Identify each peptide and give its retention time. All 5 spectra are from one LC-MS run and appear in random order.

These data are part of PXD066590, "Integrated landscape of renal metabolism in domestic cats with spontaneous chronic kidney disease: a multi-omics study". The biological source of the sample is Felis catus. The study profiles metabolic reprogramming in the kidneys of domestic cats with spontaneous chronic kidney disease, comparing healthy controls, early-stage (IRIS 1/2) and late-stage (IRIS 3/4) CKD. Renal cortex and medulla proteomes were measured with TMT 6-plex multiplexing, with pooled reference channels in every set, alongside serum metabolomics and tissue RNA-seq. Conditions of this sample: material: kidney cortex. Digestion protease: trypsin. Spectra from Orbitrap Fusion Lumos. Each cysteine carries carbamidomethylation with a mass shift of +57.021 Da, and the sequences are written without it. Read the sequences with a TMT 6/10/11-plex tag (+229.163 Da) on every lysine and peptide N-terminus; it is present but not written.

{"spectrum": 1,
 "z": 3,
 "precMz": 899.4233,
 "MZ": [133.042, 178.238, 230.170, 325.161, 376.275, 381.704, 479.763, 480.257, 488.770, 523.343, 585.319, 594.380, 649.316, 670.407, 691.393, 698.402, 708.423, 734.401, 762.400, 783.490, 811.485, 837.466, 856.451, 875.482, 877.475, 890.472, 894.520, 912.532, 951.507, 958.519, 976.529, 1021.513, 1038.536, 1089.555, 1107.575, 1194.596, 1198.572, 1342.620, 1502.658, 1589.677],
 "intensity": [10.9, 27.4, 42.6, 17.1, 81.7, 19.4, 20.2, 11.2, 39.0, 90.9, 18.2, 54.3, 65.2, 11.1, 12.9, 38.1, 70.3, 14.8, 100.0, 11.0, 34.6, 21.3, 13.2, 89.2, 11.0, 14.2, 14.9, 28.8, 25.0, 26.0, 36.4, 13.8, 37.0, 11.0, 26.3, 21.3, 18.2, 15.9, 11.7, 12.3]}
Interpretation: GM[+15.9949]SQLITMSCGSCSNENAFK (99%)
Fragment annotation:
- b5+, 762.400
- y2+, 523.343
- b6+, 875.482
- y1+, 376.275
- y4+, 708.423
- b4+, 649.316
- y3+, 594.380
- whole tag, 230.170
- b5-CH4SO+, 698.402
- y7+, 1038.536
- b7+, 976.529
- b6-CH4SO+, 811.485
- b7-CH4SO+, 912.532
- b8+, 1107.575
- b7-H2O+, 958.519
- y6+, 951.507
- b9+, 1194.596
- y5+, 837.466
- y8+, 1198.572
- b4-CH4SO+, 585.319
- y10+, 1342.620
- a5+, 734.401
- y7-NH3+, 1021.513
- y4-NH3+, 691.393
- y12+, 1589.677
- y11+, 1502.658
- b8-H2O+, 1089.555
- imm C(cam), 133.042
tR = 103.0 min

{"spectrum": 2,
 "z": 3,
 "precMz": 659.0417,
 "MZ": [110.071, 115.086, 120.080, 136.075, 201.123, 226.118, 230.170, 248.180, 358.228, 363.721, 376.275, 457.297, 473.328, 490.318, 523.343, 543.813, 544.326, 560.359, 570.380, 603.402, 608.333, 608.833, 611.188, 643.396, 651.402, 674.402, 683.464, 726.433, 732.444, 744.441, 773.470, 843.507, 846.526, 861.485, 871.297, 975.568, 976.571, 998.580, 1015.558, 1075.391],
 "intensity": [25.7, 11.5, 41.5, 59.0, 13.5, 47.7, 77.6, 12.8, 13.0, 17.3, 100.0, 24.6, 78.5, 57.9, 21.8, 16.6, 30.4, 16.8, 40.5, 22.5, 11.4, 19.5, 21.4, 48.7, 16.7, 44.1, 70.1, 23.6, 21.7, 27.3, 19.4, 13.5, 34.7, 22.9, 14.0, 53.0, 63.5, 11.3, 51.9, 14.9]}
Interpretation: SNIVTVGDVEEINK (99%)
Fragment annotation:
- y1+, 376.275
- whole tag, 230.170
- y2+, 490.318
- b8+, 1015.558
- b4+, 643.396
- b3+, 544.326
- b5+, 744.441
- b5-H2O+, 726.433
- y5+, 861.485
- y3+, 603.402
- y4+, 732.444
- b6+, 843.507
tR = 111.6 min

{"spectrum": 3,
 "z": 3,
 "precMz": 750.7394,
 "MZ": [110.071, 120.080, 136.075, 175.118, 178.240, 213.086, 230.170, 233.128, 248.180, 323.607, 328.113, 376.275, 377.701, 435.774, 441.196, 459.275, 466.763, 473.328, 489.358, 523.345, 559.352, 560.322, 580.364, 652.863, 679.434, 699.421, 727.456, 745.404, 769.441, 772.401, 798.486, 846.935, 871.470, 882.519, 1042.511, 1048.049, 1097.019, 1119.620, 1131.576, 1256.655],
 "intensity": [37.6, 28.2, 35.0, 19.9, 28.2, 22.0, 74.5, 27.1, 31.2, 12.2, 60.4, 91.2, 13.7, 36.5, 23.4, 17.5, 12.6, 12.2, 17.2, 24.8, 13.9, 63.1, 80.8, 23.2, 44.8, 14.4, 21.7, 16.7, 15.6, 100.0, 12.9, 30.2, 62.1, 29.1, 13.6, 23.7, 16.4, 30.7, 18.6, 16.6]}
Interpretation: ASATPDVPYPDDLVGFK (99%)
Fragment annotation:
- b6+, 772.401
- y1+, 376.275
- y3+, 580.364
- whole tag, 230.170
- b4+, 560.322
- b7+, 871.470
- int(PDD), 328.113
- y4+, 679.434
- imm Y, 136.075
- y8+, 1119.620
- imm F, 120.080
- y2+, 523.345
- int(PDDL), 441.196
- int(PD), 213.086
- b9+, 1131.576
- b3+, 459.275
tR = 140.2 min

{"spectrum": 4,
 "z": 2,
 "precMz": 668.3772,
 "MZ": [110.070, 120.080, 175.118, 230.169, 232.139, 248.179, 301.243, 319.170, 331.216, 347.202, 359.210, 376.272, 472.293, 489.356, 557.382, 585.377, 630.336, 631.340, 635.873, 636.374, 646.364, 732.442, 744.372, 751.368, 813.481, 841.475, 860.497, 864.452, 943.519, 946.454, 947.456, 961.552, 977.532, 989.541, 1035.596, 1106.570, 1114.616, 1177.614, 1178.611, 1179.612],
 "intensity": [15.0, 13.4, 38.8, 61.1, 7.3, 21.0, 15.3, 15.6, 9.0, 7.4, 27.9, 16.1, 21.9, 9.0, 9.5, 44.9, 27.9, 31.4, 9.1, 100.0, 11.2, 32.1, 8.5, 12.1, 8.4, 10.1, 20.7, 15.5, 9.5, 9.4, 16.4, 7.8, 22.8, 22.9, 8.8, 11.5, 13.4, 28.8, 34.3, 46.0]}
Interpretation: ELIFQETAR (99%)
Fragment annotation:
- whole tag, 230.169
- b3+, 585.377
- y1+, 175.118
- b4+, 732.442
- b1+, 359.210
- b6+, 989.541
- y8+, 977.532
- b2+, 472.293
- b5+, 860.497
- y7+, 864.452
- imm F, 120.080
- y6+, 751.368
- a3+, 557.382
- a1+, 331.216
- a6+, 961.552
- y3+, 347.202
tR = 83.3 min

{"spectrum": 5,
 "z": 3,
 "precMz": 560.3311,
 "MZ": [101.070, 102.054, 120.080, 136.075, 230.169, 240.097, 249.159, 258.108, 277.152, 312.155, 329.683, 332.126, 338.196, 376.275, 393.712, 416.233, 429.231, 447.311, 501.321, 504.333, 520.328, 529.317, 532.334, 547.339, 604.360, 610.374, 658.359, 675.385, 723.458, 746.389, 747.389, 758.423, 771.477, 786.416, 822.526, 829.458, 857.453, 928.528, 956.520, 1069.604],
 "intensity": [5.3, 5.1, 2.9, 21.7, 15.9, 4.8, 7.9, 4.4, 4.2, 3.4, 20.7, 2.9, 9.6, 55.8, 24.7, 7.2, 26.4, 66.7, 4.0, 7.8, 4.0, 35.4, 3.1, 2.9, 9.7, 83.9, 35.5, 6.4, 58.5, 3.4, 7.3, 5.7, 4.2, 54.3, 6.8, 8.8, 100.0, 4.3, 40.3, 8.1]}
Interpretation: EGLEQAVLYAK (99%)
Fragment annotation:
- b6+, 857.453
- y3+, 610.374
- y2+, 447.311
- y4+, 723.458
- y1+, 376.275
- b5+, 786.416
- b7+, 956.520
- b4+, 658.359
- b3+, 529.317
- imm Y, 136.075
- whole tag, 230.169
- a6+, 829.458
- b8+, 1069.604
- int(LY-CO), 249.159
- b2+, 416.233
- y5+, 822.526
- a5+, 758.423
- imm Q, 101.070
- imm E, 102.054
- int(EQ-H2O), 240.097
- int(EQ), 258.108
- a7+, 928.528
- int(LY), 277.152
- a3+, 501.321
tR = 118.4 min